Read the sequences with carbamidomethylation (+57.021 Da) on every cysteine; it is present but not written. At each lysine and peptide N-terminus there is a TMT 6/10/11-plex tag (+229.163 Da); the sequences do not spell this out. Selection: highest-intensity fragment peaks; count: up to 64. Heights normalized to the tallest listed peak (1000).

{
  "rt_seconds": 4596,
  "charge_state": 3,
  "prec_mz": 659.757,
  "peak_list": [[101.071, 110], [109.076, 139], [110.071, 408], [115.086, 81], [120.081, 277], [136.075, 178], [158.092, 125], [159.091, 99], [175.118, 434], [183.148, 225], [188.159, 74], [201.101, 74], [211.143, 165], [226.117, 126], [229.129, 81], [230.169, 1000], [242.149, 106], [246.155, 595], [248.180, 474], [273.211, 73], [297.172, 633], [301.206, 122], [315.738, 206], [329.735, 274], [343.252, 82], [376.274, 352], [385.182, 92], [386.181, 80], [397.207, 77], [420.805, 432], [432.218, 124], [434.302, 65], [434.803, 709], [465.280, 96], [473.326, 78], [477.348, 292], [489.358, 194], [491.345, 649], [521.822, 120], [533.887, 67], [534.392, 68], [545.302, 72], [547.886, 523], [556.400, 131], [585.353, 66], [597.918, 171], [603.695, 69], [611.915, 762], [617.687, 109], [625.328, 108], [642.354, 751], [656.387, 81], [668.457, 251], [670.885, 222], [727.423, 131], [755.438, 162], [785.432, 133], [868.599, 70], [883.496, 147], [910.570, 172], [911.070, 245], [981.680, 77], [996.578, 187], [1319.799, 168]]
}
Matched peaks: 175.118 y1 +R | 246.155 y2 +A | 432.218 y4 +GE | 545.302 y5 +I | 642.354 y6 +P | 755.438 y7 +L | 883.496 y8 +Q | 996.578 y9 +L | 1319.799 y12 +PLI | 301.206 b1 +A | 329.735 b2++ +K | 868.599 b4 +PL | 434.803 b4++ | 981.680 b5 +I | 491.345 b5++ | 547.886 b6++ +L | 611.915 b7++ +Q | 668.457 b8++ +L | 158.092 y1-NH3 | 229.129 y2-NH3 | 625.328 y6-NH3 | 273.211 a1 | 183.148 int. PL-CO | 211.143 int. PL | 242.149 int. LQ | 397.207 int. PIGE | 101.071 Imm-Q | 230.169 tag ion
Sequences that fit:
* AKPLILQLPIGEAR 99%
Mods: only the fixed ones | Bonds covered: 11 of 13 | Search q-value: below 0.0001 | Protein: Ribosome-releasing factor 2, mitochondrial (Gfm2, Q8R2Q4)

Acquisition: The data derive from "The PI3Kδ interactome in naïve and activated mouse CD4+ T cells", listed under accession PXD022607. Organism(s): Mus musculus. The peptides come from proteins digested with trypsin. Fragment spectra were generated by HCD and measured on Q Exactive Plus.